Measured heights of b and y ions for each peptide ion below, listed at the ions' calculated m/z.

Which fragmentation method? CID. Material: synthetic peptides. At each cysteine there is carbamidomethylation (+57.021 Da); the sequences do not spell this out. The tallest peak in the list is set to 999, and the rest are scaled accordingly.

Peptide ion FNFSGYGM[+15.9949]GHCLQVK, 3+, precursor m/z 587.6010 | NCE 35
807.845=20 <b14++>
807.364=100 <y14++>
750.342=999 <y13++>
676.808=509 <y12++>
633.292=420 <y11++>
604.781=50 <y10++>
523.250=100 <y9++>
496.219=20 <b4+>
494.739=10 <y8++>
409.187=60 <b3+>
262.119=160 <b2+>

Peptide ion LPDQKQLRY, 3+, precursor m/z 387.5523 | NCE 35
582.325=20 <b5+>
579.325=20 <y4+>
524.283=999 <y8++>
490.288=20 <b8++>
475.756=170 <y7++>
451.266=20 <y3+>
418.243=210 <y6++>
326.171=120 <b3+>
290.166=10 <y4++>
211.144=10 <b2+>

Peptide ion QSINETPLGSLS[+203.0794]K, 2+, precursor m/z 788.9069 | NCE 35
1448.748=120 <y12+>
1430.701=50 <b12+>
1361.716=350 <y11+>
1248.632=909 <y10+>
1140.589=310 <b11+>
1134.589=310 <y9+>
1027.505=300 <b10+>
1005.546=849 <y8+>
940.473=80 <b9+>
883.452=310 <b8+>
770.368=999 <b7+>
724.878=220 <y12++>
694.362=20 <y5+>
681.362=100 <y11++>
673.315=919 <b6+>
637.340=130 <y4+>
624.820=160 <y10++>
572.267=569 <b5+>
567.798=40 <y9++>
550.308=20 <y3+>
503.277=20 <y8++>
452.753=50 <y7++>
443.225=210 <b4+>
437.224=50 <y2+>
329.182=579 <b3+>

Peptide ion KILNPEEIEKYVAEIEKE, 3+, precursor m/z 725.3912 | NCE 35
1350.715=20 <y11+>
1237.631=40 <y10+>
1194.673=70 <b10+>
1108.589=80 <y9+>
1066.578=230 <b9+>
1023.536=999 <y17++>
1014.057=270 <b17++>
980.494=340 <y8+>
966.994=609 <y16++>
950.009=649 <b16++>
937.535=160 <b8+>
910.452=310 <y15++>
885.488=280 <b15++>
853.430=500 <y14++>
828.946=110 <b14++>
824.451=150 <b7+>
817.430=230 <y7+>
804.904=20 <y13++>
764.424=90 <b13++>
740.383=70 <y12++>
728.906=20 <b12++>
718.362=110 <y6+>
695.409=80 <b6+>
679.372=150 <b11++>
675.861=90 <y11++>
647.325=100 <y5+>
619.319=30 <y10++>
597.840=30 <b10++>
566.366=20 <b5+>
554.798=70 <y9++>
533.793=10 <b9++>
518.282=120 <y4+>
490.750=20 <y8++>
469.313=60 <b4+>
405.198=70 <y3+>
355.270=40 <b3+>
324.166=10 <y5++>
276.155=110 <y2+>
242.186=20 <b2+>
235.160=20 <b4++>

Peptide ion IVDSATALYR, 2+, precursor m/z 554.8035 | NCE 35
995.516=30 <y9+>
934.488=50 <b9+>
896.447=999 <y8+>
781.420=140 <y7+>
771.425=80 <b8+>
694.388=130 <y6+>
658.341=70 <b7+>
623.351=420 <y5+>
587.304=60 <b6+>
522.303=230 <y4+>
498.261=30 <y9++>
486.256=170 <b5+>
451.266=140 <y3+>
448.727=20 <y8++>
415.219=60 <b4+>
338.182=170 <y2+>
328.187=90 <b3+>
213.160=240 <b2+>
175.119=50 <y1+>

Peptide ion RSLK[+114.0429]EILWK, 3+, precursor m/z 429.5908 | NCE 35
841.489=10 <b6+>
728.405=30 <b5+>
688.403=160 <y5+>
599.362=30 <b4+>
570.830=100 <b8++>
565.832=10 <y8++>
559.360=140 <y4+>
522.316=20 <y7++>
477.790=90 <b7++>
465.774=90 <y6++>
446.276=230 <y3+>
421.248=999 <b6++>
364.706=100 <b5++>
357.224=130 <b3+>
333.192=150 <y2+>
300.185=160 <b4++>
244.140=20 <b2+>
147.113=170 <y1+>